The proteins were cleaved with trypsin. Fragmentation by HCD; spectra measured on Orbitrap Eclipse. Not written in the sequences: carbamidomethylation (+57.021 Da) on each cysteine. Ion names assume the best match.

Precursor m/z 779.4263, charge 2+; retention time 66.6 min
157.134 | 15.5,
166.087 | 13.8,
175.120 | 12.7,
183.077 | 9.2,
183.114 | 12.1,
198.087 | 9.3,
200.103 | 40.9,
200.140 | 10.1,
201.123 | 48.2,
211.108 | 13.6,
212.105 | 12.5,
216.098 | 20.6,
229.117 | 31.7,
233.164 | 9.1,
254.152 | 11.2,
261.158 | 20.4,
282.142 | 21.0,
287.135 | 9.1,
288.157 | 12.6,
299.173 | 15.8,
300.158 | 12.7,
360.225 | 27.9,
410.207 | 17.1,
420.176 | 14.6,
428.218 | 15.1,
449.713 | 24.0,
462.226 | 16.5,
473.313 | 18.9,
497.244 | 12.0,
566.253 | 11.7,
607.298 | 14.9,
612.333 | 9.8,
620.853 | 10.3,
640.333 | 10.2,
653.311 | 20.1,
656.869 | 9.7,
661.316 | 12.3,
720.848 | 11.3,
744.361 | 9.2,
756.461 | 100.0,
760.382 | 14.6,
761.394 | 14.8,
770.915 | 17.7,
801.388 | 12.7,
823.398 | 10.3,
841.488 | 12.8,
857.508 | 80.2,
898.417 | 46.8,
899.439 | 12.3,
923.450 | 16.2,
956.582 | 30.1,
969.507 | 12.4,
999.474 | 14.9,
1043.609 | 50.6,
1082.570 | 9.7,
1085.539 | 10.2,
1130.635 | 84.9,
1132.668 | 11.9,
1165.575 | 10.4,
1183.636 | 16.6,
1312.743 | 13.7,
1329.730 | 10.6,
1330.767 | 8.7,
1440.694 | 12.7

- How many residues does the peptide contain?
  15 residues in total.

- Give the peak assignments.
  360.23 y3 +NVK; 473.31 y4 +I; 756.46 y7 +PSV; 857.51 y8 +T; 956.58 y9 +V; 1043.61 y10 +S; 1130.64 y11 +S; 1329.73 y13 +AQ; 229.12 b2 +EV; 300.16 b3 +A; 428.22 b4 +Q; 899.44 b9; 1085.54 b11 +SV; 620.85 y12-H2O 2+; 656.87 y13-NH3 2+; 211.11 b2-H2O; 282.14 b3-H2O; 410.21 b4-H2O; 497.24 b5-H2O; 201.12 a2; 770.92 prec-NH3 2+; 198.09 internal-QS-H2O; 200.10 internal-AQ; 216.10 internal-QS; 287.14 internal-AQS; 288.16 internal-SVT; 299.17 internal-VAQ

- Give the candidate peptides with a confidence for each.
  EVAQSSVTPSVINVK
How sure: near certain

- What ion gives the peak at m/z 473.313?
  m/z 473.313, ion y4, the last 4 residues (INVK), charge 1+.

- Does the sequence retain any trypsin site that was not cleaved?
  No.